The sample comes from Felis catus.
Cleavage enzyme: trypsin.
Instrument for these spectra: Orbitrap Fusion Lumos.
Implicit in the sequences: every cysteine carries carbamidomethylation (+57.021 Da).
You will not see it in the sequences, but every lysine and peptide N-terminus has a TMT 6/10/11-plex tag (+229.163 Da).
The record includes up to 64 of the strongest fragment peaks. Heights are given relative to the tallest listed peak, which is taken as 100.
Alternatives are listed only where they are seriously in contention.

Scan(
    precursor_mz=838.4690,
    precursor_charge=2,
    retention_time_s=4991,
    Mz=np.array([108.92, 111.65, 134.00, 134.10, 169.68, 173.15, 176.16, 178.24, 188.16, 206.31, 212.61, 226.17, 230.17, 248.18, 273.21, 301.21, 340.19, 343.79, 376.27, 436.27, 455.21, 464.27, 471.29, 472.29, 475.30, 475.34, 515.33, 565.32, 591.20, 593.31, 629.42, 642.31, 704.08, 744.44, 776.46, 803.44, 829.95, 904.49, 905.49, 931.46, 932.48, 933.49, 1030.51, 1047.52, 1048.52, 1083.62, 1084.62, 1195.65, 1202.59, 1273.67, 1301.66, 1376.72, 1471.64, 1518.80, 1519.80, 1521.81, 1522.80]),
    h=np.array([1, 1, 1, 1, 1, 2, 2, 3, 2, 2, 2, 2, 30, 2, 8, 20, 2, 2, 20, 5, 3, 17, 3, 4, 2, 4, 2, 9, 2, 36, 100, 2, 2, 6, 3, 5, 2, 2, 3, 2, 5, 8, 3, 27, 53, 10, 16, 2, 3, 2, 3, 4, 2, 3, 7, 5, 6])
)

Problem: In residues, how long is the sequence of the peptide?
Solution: Number of residues: 11.

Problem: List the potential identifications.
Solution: AYEPLEDPGVK
Confidence: 99%

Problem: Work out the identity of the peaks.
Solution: 230.17 [tag ion], 273.21 [a1], 301.21 [b1], 340.19 [internal-EPL], 376.27 [y1], 436.27 [a2], 455.21 [internal-PLED], 464.27 [b2], 475.34 [y2], 565.32 [a3], 593.31 [b3], 629.42 [y4], 744.44 [y5], 803.44 [b5], 829.95 [prec-NH3^2], 904.49 [a6], 932.48 [b6], 1047.52 [b7], 1083.62 [y8]

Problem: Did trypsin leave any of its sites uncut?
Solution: None.

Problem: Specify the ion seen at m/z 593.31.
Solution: The ion b3 accounts for m/z 593.31: the first 3 residues (AYE), charge 1+.